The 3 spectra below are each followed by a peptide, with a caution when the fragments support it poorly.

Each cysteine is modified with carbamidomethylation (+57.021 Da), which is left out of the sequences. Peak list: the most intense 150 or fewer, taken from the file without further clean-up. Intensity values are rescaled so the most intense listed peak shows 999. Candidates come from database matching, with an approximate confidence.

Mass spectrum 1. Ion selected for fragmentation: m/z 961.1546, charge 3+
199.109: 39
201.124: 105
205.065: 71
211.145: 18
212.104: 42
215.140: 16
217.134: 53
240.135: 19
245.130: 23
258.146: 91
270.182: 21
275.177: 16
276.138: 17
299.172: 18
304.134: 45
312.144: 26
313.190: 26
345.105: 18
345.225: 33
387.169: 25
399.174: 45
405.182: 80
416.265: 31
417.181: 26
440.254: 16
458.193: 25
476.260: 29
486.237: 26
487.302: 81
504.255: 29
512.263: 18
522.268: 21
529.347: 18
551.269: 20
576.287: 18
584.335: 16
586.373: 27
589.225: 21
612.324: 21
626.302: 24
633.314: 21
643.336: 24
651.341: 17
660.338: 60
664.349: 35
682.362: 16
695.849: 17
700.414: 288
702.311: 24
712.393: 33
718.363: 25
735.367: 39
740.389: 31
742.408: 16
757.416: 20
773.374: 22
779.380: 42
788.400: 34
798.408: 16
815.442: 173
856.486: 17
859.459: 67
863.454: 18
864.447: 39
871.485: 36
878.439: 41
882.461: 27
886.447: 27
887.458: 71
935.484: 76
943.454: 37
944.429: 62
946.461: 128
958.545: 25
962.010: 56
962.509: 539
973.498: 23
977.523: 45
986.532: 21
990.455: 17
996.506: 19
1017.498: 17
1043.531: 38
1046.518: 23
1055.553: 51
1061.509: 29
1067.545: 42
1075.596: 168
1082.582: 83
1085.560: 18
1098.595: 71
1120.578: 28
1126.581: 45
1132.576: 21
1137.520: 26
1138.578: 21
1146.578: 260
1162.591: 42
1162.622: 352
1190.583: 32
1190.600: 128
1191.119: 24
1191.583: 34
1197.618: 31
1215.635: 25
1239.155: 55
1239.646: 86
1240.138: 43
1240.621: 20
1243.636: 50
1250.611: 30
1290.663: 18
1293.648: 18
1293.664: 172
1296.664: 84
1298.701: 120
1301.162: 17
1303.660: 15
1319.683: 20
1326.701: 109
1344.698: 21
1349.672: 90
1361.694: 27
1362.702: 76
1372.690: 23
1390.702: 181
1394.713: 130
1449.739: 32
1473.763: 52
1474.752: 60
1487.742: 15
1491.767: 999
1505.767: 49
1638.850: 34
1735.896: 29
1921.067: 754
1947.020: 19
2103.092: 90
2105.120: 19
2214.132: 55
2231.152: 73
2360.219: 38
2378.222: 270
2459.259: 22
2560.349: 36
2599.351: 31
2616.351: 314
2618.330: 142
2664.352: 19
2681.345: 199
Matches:
  TVGM(+15.99)VFQRPNPFPTMSIFDNVAAGLR: 99%
Theoretical neutral mass: 2880.4415 Da; Precursor mass error: +0.2 ppm; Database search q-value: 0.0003; From protein: Phosphate import ATP-binding protein PstB (pstB, A0ABY3Z2T0); Protein positions: 86-111; Organism: Streptomyces rimosus; Precursor neutral mass: 2880.442 Da
Fragment assignments:
ion	m/z
int(PT)	199.109
b2	201.124
int(GM(+15.99))	205.065
int(PN)	212.104
int(PF-CO)	217.134
b3-H2O	240.135
int(PF)	245.130
b3	258.146
int(FQ)	276.138
int(VAAG)	299.172
int(VGM(+15.99))	304.134
int(AAGL)	313.190
y3	345.225
b4-H2O	387.169
b4	405.182
y4	416.265
int(PTMS)	417.181
b5-CH4SO	440.254
b5-H2O	486.237
y5	487.302
b5	504.255
y6	586.373
b6-H2O	633.314
b12^2+	695.849
y7	700.414
b7	779.380
y8-NH3	798.408
y8	815.442
b8-CH4SO	871.485
b8	935.484
y19-NH3^2+	1043.531
y10	1075.596
b10-CH4SO	1082.582
b10	1146.578
y11	1162.622
a11	1215.635
y22^2+	1239.155
b11	1243.636
y12	1293.664
y23-H2O^2+	1303.660
b12-CH4SO	1326.701
a12	1362.702
b12-H2O	1372.690
b12	1390.702
y13	1394.713
y14-H2O	1473.763
y14-NH3	1474.752
b13	1487.742
y14	1491.767
y15	1638.850
y16	1735.896
y19	2103.092
y20-NH3	2214.132
y20	2231.152
y21-H2O	2360.219
y21	2378.222
y22-H2O	2459.259
y24	2681.345

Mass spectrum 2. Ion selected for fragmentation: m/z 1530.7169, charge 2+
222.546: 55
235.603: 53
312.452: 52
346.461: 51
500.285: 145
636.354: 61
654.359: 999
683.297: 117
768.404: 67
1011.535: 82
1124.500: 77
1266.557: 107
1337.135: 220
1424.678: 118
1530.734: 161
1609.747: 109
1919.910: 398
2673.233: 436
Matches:
  TTANPGPGTASDAPAAAGQGGPSDAATNPGPGAAGK: 60%
Precursor neutral mass: 3059.419 Da
Fragment assignments:
ion	m/z
y6	500.285
y8	654.359
y9	768.404
y12	1011.535
b13-NH3	1124.500
y32^2+	1337.135
y17	1424.678
y19	1609.747
y23	1919.910
y32	2673.233

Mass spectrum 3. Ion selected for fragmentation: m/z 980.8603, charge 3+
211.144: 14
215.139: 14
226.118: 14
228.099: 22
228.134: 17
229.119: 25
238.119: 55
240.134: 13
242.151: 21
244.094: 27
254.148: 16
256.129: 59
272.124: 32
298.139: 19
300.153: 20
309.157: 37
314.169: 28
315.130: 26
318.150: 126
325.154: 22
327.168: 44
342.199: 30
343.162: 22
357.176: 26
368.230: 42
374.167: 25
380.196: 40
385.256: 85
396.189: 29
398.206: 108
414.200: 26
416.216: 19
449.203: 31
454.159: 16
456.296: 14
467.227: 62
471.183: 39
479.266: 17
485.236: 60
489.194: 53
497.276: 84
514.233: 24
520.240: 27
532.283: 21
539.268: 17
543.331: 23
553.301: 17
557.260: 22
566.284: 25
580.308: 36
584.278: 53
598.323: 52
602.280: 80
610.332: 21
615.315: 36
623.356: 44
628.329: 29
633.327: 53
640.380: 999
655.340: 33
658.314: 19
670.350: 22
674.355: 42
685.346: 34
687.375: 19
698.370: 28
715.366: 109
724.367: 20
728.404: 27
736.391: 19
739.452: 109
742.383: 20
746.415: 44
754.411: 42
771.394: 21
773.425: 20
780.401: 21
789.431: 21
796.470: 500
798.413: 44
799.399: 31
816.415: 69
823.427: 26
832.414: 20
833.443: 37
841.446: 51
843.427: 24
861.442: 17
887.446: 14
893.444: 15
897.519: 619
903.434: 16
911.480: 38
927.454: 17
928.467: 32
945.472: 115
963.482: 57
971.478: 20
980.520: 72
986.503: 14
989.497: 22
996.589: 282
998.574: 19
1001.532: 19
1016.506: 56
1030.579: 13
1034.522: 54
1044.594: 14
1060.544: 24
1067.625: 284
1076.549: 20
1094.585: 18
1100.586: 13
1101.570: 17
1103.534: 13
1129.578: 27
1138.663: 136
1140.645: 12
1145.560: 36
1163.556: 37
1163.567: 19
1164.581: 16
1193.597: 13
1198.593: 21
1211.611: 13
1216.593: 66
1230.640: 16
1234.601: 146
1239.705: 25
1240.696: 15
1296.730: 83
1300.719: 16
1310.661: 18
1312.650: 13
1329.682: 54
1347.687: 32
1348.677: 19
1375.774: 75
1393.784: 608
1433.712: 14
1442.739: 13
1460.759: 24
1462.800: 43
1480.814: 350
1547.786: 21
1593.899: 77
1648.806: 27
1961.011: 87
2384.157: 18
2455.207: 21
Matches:
  SSAQDLLTFAEALISPGTAAVTGVPSAPLR: 99%
Theoretical neutral mass: 2939.5604 Da; Precursor mass error: -0.5 ppm; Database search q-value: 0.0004; From protein: D-alanyl-D-alanine-carboxypeptidase/endopeptidase AmpH (ampH2, A0ABY3ZBN5); Protein positions: 249-278; Organism: Streptomyces rimosus; Precursor neutral mass: 2939.559 Da
Fragment assignments:
ion	m/z
int(PL)	211.144
int(LT)	215.139
b3-H2O	228.099
int(DL)	229.119
int(PGT-H2O)	238.119
int(AAV)	242.151
int(QD)	244.094
int(GVP)	254.148
int(PGT)	256.129
int(AEA)	272.124
int(AQD)	315.130
int(PGTA)	327.168
int(SPGT)	343.162
int(QDL)	357.176
y3-NH3	368.230
b4	374.167
y3	385.256
int(PGTAA)	398.206
int(TFAE)	449.203
y4	456.296
b5-H2O	471.183
b5	489.194
int(PGTAAV)	497.276
y5	543.331
b6	602.280
y6-NH3	623.356
y6	640.380
a7	687.375
b7	715.366
y7	739.452
y8	796.470
b8	816.415
y9	897.519
b9-H2O	945.472
b9	963.482
y10	996.589
b10-H2O	1016.506
b10	1034.522
y11	1067.625
y12	1138.663
b11-H2O	1145.560
b11	1163.556
b12-H2O	1216.593
b12	1234.601
y13	1239.705
y14	1296.730
b13-H2O	1329.682
b13	1347.687
y15-H2O	1375.774
y15	1393.784
b14	1460.759
y16-H2O	1462.800
y16	1480.814
b15	1547.786
y17	1593.899

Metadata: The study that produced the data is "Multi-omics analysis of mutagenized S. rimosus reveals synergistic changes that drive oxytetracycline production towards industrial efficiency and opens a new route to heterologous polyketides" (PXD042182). In terms of species, the sample is from Streptomyces rimosus subsp. rimosus. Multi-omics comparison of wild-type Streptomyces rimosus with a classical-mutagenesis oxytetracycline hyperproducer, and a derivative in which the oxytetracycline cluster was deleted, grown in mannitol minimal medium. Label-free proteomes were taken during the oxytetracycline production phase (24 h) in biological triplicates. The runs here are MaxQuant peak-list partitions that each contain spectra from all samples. The peptides come from proteins digested with trypsin. Acquisition was done on Q Exactive HF. Peaks come from MaxQuant's processed lists, in which most multiply charged fragments are given as 1+.